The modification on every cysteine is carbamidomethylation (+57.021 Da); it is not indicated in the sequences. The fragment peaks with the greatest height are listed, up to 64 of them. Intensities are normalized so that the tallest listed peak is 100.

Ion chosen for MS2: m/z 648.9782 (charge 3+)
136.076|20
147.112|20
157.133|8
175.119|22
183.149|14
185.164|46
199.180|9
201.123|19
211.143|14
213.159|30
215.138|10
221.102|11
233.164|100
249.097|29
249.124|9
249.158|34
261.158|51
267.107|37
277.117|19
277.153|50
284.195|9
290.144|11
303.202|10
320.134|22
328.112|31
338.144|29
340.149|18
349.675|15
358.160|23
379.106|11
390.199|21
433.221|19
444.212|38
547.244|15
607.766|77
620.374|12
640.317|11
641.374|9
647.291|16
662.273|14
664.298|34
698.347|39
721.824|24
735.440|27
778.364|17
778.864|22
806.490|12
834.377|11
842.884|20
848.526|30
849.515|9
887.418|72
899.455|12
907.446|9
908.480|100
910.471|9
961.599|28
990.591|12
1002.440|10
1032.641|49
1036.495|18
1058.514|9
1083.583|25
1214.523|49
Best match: LFELDLPDDPKDQEDR
Est. probability: 0.99
Alternatives: none found
Modified residues: none | Calculated mass: 1943.9113 Da | Mass error: +0.8 ppm | Bond coverage: 11 of 15 | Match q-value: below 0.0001
Interpreted peaks: 175.119: y1; 233.164: a2; 261.158: b2; 290.144: y2; 328.112: int PDD; 340.149: int ELD-18; 358.160: int ELD; 390.199: b3; 444.212: y7^2; 547.244: y4; 607.766: y10^2; 662.273: y5; 664.298: y11^2; 721.824: y12^2; 778.364: y13^2; 778.864: y13^2 isotope; 834.377: y14-17^2; 842.884: y14^2; 887.418: y7; 1002.440: y8; 1058.514: b9; 1214.523: y10
Likely also present: EHALLAFTLGVK, charge 2, m/z 649.88; its peaks: 147.112: y1; 267.107: b2; 303.202: y3; 338.144: b3; 735.440: y7; 961.599: y9; 1032.641: y10

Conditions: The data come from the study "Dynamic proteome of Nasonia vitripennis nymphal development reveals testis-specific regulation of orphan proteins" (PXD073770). Sample: Nasonia vitripennis. Proteolytic enzyme: trypsin. Run on Q Exactive HF.